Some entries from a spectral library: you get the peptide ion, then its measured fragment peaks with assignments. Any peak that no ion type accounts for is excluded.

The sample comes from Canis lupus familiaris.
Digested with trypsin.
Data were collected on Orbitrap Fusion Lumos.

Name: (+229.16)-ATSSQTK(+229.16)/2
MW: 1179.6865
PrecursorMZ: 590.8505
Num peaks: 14
230.170 100 cleaved tag
273.212 16 a1
301.207 42 b1
376.275 20 y1
402.255 15 b2
477.323 31 y2
489.286 10 b3
576.318 16 b4
581.843 14 p-H2O++
692.413 13 y4
704.377 17 b5
779.446 22 y5
805.425 21 b6
880.494 47 y6
Confidence: almost certain

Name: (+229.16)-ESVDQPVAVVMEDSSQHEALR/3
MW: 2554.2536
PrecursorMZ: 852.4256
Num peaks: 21
175.119 7 y1
230.170 26 cleaved tag
244.093 5 DQ internal
268.165 11 PVA internal
359.239 10 y3
545.313 15 b3
625.342 6 y5
660.342 44 b4
760.407 7 a5
788.400 100 b5
840.429 7 y7
885.451 11 b6
927.465 19 y8
984.520 10 b7
1042.489 7 y9
1055.557 17 b8
1171.526 12 y10
1302.577 19 y11
1401.647 15 y12
1500.703 6 y13
1571.755 5 y14
Confidence: almost certain

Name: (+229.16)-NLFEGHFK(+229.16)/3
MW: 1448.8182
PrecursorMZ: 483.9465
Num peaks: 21
102.055 4 immonium E
110.071 53 immonium H
120.080 21 immonium F
167.093 10 GH-CO internal
195.087 13 GH internal
230.170 33 cleaved tag
316.218 5 a1
330.705 18 y3++
344.213 30 b1
376.276 48 y1
429.302 20 a2
457.297 48 b2
523.344 100 y2
576.372 5 a3
604.365 26 b3
660.403 7 y3
705.413 6 a4
717.424 6 y4
733.408 36 b4
790.430 52 b5
846.468 7 y5
Confidence: almost certain

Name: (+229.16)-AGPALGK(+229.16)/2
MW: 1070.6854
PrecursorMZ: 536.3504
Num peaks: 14
230.170 100 cleaved tag
273.212 27 a1
301.207 40 b1
358.228 38 b2
376.276 26 y1
433.297 50 y2
498.325 18 a4
526.319 23 b4
546.382 21 y3
611.409 11 a5
639.402 20 b5
696.428 12 b6
714.472 32 y5
771.494 60 y6
Confidence: almost certain

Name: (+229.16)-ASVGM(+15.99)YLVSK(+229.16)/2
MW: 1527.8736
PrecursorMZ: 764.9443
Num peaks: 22
230.170 100 cleaved tag
273.212 21 a1
301.207 30 b1
360.245 8 a2
376.276 36 y1
388.239 31 b2
459.313 23 a3
463.308 46 y2
487.308 31 b3
544.330 20 b4
562.377 21 y3
627.366 24 b5-CH4SO
675.461 15 y4
790.431 24 b6-CH4SO
838.525 16 y5
903.515 29 b7-CH4SO
921.562 9 y6-CH4SO
978.581 24 y7-CH4SO
1002.581 20 b8-CH4SO
1077.651 13 y8-CH4SO
1089.613 9 b9-CH4SO
1164.683 21 y9-CH4SO
Confidence: almost certain